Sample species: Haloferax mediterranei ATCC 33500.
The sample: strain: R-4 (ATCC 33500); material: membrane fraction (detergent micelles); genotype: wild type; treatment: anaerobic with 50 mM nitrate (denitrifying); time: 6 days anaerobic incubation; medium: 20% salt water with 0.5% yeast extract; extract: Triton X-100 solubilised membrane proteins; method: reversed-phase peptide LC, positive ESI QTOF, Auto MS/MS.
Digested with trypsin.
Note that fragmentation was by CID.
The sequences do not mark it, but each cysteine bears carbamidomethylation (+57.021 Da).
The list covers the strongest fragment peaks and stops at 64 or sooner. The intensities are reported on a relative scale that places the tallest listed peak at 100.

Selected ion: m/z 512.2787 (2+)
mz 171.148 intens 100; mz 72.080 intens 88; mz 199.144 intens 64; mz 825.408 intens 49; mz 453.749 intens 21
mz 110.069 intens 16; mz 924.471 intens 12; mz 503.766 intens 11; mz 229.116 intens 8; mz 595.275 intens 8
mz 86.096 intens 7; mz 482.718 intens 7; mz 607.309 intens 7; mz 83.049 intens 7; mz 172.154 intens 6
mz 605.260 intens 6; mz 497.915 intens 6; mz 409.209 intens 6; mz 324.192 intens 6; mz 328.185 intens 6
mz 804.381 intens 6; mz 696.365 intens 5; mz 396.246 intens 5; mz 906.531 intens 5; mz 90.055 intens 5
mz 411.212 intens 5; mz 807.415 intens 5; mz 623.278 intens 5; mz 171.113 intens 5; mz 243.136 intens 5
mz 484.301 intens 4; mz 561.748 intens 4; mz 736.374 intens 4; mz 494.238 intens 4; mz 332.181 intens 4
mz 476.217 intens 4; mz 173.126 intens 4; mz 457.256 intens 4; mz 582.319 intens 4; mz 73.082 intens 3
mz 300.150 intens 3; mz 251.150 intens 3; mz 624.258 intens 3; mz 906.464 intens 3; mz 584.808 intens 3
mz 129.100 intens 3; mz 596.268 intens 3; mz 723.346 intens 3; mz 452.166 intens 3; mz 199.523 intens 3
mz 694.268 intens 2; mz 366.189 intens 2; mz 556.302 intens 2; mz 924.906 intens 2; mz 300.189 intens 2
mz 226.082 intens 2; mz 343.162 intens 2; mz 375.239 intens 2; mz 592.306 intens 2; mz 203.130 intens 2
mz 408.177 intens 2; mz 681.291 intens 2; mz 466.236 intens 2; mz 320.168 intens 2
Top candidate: VVENIHELA
P(correct): 99%
Modified residues: none; Chemical formula: C45H74N12O15; Error: +3.1 ppm; Intensity explained: 69%; Backbone bonds with an ion: 7 of 8; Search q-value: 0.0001; From protein: Isocitrate dehydrogenase (NADP(+)) (icd, I3R7T1); Protein positions: 411-419; Precursor neutral mass: 1022.543 Da; Order not fixed by the main ion series: I5-H6
Explained peaks:
mz 171.148 intens 100 [a2]; mz 72.080 intens 88 [V immonium]; mz 199.144 intens 64 [b2]; mz 825.408 intens 49 [y7]; mz 453.749 intens 21 [none]
mz 110.069 intens 16 [H immonium]; mz 924.471 intens 12 [y8]; mz 503.766 intens 11 [precursor-NH3++]; mz 229.116 intens 8 [int. VE]; mz 595.275 intens 8 [none]
mz 86.096 intens 7 [L/I immonium]; mz 482.718 intens 7 [none]; mz 607.309 intens 7 [none]; mz 83.049 intens 7 [none]; mz 172.154 intens 6 [none]
mz 605.260 intens 6 [none]; mz 497.915 intens 6 [none]; mz 409.209 intens 6 [none]; mz 324.192 intens 6 [none]; mz 328.185 intens 6 [b3]
mz 804.381 intens 6 [b7-NH3]; mz 696.365 intens 5 [y6]; mz 396.246 intens 5 [none]; mz 906.531 intens 5 [none]; mz 90.055 intens 5 [y1]
mz 411.212 intens 5 [b7++]; mz 807.415 intens 5 [none]; mz 623.278 intens 5 [none]; mz 171.113 intens 5 [none]; mz 243.136 intens 5 [none]
mz 484.301 intens 4 [none]; mz 561.748 intens 4 [none]; mz 736.374 intens 4 [none]; mz 494.238 intens 4 [none]; mz 332.181 intens 4 [y3]
mz 476.217 intens 4 [none]; mz 173.126 intens 4 [none]; mz 457.256 intens 4 [none]; mz 582.319 intens 4 [y5]; mz 73.082 intens 3 [V immonium isotope]
mz 300.150 intens 3 [none]; mz 251.150 intens 3 [int. IH]; mz 624.258 intens 3 [none]; mz 906.464 intens 3 [y8-H2O]; mz 584.808 intens 3 [none]
mz 129.100 intens 3 [none]; mz 596.268 intens 3 [none]; mz 723.346 intens 3 [none]; mz 452.166 intens 3 [none]; mz 199.523 intens 3 [none]
mz 694.268 intens 2 [none]; mz 366.189 intens 2 [none]; mz 556.302 intens 2 [none]; mz 924.906 intens 2 [none]; mz 300.189 intens 2 [a3]
mz 226.082 intens 2 [none]; mz 343.162 intens 2 [int. VEN]; mz 375.239 intens 2 [none]; mz 592.306 intens 2 [none]; mz 203.130 intens 2 [none]
mz 408.177 intens 2 [none]; mz 681.291 intens 2 [none]; mz 466.236 intens 2 [none]; mz 320.168 intens 2 [none]